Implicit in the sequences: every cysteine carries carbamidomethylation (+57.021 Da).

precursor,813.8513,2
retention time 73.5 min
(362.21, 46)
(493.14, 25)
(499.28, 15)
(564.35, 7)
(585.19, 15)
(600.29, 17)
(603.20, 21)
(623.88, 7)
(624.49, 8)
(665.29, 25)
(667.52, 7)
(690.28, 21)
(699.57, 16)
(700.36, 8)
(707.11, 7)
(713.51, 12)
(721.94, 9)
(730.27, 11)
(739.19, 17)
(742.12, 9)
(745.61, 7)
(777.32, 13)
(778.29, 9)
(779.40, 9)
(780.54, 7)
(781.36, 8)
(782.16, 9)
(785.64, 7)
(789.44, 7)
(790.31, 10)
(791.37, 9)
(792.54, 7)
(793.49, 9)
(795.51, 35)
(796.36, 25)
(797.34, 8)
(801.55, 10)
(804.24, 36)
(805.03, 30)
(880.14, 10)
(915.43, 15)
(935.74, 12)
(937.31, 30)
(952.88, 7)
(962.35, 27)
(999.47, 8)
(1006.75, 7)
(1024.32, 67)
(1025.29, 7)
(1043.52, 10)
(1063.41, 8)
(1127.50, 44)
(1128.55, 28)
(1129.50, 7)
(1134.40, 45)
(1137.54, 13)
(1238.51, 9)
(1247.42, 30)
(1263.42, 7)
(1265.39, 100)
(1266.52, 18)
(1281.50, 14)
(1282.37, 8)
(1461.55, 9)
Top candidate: SDDATLSGSQTAMPVM[+15.9949] [0.98]
Mods: oxidation on M16
Calculated mass: 1625.6913 Da
Bonds covered: 10 of 15
Marked peaks: y3 at 362.21 | y4 at 493.14 | y5 at 564.35 | y6 at 665.29 | y7 at 793.49 | y9 at 937.31 | y10 at 1024.32 | y11 at 1137.54 | y12 at 1238.51 | b6 at 603.20 | b7 at 690.28 | b10 at 962.35 | b11 at 1063.41 | b12 at 1134.40 | b13 at 1265.39 | b15 at 1461.55 | b6-H2O at 585.19 | b13-H2O at 1247.42 | y10 M+1 at 1025.29 | b13 M+1 at 1266.52

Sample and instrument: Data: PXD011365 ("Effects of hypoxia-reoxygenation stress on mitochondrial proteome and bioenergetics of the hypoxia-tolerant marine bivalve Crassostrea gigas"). This one is from Magallana gigas. Experimental condition: material: gill mitochondria; extract: phosphoprotein-enriched mitochondrial proteins. The digesting enzyme was trypsin. Method used for fragmentation: CID. MS2 resolution: low (0.5 m/z tolerance).